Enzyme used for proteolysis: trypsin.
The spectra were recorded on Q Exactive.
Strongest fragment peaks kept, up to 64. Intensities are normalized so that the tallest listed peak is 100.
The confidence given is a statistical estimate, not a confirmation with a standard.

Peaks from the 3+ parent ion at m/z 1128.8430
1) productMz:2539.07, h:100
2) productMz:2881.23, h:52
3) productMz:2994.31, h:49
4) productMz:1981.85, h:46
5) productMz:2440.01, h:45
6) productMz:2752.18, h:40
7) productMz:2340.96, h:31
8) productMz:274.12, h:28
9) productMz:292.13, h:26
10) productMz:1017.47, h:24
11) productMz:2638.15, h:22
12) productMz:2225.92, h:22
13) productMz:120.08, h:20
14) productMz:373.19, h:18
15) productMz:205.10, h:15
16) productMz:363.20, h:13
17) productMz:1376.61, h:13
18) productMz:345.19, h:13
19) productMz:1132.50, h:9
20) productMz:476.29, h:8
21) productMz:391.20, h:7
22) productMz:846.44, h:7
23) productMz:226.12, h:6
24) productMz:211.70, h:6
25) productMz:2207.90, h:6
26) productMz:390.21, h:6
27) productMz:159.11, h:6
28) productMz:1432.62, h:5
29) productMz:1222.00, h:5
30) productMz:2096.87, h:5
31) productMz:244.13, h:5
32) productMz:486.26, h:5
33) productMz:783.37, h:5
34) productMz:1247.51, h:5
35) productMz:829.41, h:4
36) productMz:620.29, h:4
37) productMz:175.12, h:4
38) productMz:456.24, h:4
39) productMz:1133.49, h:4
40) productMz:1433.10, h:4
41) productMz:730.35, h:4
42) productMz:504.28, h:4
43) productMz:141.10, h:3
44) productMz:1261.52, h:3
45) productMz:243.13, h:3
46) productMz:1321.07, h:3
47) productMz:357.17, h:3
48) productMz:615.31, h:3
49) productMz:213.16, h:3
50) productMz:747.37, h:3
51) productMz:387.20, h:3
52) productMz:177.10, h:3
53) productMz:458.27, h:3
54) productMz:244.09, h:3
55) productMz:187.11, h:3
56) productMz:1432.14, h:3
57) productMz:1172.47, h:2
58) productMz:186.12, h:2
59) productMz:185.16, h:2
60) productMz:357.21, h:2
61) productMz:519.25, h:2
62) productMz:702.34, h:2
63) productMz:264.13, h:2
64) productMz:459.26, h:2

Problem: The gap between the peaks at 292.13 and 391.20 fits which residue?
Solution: They sit 99.07 apart, and that matches valine (V) (residue mass 99.07).

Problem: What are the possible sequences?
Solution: FGSVLENVVVDEDTREANYDDSFYTENTR
Match confidence: 99%
Lower-ranked matches: -

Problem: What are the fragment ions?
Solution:
120.08 immonium F
159.11 int. SV-CO
175.12 y1
177.10 a2
185.16 int. VL-CO
187.11 int. SV
205.10 b2
213.16 int. VL
226.12 int. GSV-H2O
243.13 int. LE
244.09 int. EN
244.13 int. GSV
264.13 a3
274.12 b3-H2O
292.13 b3
357.17 int. LEN
357.21 int. GSVL
363.20 a4
373.19 b4-H2O
390.21 y3
391.20 b4
456.24 int. VLEN
476.29 a5
486.26 b5-H2O
504.28 b5
519.25 y4
615.31 b6-H2O
620.29 y5
730.35 b7-NH3
747.37 b7
783.37 y6
829.41 b8-NH3
846.44 b8
1017.47 y8
1132.50 y9
1247.51 y10
1261.52 y21-NH3²⁺
1376.61 y23²⁺
1432.14 y24-H2O²⁺
1432.62 y24-NH3²⁺
1981.85 y16
2096.87 y17
2207.90 y18-H2O
2225.92 y18
2340.96 y19
2440.01 y20
2539.07 y21
2638.15 y22
2752.18 y23
2881.23 y24
2994.31 y25

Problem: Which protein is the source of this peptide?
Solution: Phosphoenolpyruvate carboxykinase (ATP) (pckA, P54418), residues 291 to 319.

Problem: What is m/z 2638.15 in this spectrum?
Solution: At m/z 2638.15: y22, corresponding to the last 22 residues (VVVDEDTREANYDDSFYTENTR), charge 1+.